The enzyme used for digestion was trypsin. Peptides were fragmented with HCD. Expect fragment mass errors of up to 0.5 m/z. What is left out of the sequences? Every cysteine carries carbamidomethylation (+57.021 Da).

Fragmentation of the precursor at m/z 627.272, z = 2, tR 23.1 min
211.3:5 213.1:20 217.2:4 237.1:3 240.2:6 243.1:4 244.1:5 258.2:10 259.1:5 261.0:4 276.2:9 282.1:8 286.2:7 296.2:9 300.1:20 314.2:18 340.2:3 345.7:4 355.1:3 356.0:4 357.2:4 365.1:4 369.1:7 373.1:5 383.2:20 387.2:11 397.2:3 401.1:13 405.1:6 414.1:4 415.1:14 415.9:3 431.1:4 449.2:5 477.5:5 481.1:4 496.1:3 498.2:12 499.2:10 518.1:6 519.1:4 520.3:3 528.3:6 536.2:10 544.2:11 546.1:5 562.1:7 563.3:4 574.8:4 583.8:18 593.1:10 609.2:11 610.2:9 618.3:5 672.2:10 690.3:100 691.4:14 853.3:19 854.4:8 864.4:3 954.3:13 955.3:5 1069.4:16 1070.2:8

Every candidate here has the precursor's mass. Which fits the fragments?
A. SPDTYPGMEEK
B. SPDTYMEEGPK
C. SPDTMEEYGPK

Answer A: SPDTYPGMEEK. Matched b and y ions per candidate: 13 for A, 10 for B and 9 for C.

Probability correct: 99%
Annotated peaks:
276.2: y2
405.1: y3
536.2: y4
593.1: y5
690.3: y6
345.7: y6²⁺
853.3: y7
954.3: y8
1069.4: y9
583.8: y10²⁺
300.1: b3
401.1: b4
387.2: y3-H2O
518.1: y4-H2O
672.2: y6-H2O
282.1: b3-H2O
383.2: b4-H2O
546.1: b5-H2O
373.1: a4
618.3: parent-H2O²⁺
691.4: y6 iso1
854.4: y7 iso1
955.3: y8 iso1
1070.2: y9 iso1